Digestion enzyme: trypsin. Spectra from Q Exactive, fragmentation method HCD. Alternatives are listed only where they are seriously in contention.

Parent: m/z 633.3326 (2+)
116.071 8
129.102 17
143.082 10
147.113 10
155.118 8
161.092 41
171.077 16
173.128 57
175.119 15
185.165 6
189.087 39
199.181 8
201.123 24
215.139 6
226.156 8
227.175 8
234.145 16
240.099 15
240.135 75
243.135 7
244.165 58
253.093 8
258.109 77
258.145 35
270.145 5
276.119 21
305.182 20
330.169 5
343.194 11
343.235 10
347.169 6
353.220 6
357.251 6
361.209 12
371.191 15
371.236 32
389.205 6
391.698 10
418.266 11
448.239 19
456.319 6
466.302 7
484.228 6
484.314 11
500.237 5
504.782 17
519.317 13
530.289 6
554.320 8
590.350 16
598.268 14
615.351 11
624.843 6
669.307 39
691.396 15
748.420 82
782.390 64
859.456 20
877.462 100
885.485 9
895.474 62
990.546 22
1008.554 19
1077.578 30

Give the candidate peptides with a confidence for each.
TSSIEGTATLASK 99%

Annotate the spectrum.
877.462 → y9
748.420 → y8
258.109 → b3-H2O
173.128 → int. SI-CO
161.092 → a2
189.087 → b2
1077.578 → y11
201.123 → int. SI
990.546 → y10
276.119 → b3
305.182 → y3
859.456 → y9-H2O
129.102 → y1-H2O
171.077 → b2-H2O
590.350 → y6
234.145 → y2
371.191 → b4-H2O
691.396 → y7
519.317 → y5
361.209 → a4
418.266 → y4
147.113 → y1
243.135 → int. IE
215.139 → int. TL
530.289 → y11-H2O^2+
389.205 → b4
500.237 → b5-H2O
Further peaks fit a co-eluting peptide: GTVIIIANHGDR/2 at m/z 633.35, with y1 175.119, b3 258.145, y3 347.169, y4 484.228, b5 484.314, y5 598.268, y6 669.307, y7 782.390, y8 895.474, y9 1008.554